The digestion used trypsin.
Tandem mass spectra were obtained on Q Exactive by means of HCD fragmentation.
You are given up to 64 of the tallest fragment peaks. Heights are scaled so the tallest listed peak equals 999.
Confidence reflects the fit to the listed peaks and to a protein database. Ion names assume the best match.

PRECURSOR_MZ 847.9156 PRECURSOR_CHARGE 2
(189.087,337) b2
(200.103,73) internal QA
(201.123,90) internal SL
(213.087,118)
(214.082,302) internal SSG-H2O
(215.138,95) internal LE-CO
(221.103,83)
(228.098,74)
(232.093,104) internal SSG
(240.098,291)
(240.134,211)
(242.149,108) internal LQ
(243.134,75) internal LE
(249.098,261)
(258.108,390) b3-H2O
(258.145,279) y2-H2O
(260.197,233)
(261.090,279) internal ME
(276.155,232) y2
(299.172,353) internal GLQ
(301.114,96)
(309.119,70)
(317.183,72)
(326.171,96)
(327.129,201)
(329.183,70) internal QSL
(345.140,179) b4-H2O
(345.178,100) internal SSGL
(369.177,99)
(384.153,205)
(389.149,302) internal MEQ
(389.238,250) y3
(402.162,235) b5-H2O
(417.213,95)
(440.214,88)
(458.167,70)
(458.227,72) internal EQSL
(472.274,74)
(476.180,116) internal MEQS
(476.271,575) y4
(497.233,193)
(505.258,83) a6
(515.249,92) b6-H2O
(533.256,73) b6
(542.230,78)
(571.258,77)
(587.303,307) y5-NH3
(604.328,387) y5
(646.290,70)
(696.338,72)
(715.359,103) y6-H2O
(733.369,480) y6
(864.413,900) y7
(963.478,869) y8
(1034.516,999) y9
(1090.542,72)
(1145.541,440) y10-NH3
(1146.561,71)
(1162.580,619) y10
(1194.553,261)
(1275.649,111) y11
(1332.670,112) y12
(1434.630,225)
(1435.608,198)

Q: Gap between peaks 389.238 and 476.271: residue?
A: They sit 87.033 apart, and that matches serine (S) (residue mass 87.032).

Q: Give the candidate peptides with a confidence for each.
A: TSSSGLQAVMEQSLEK, 99%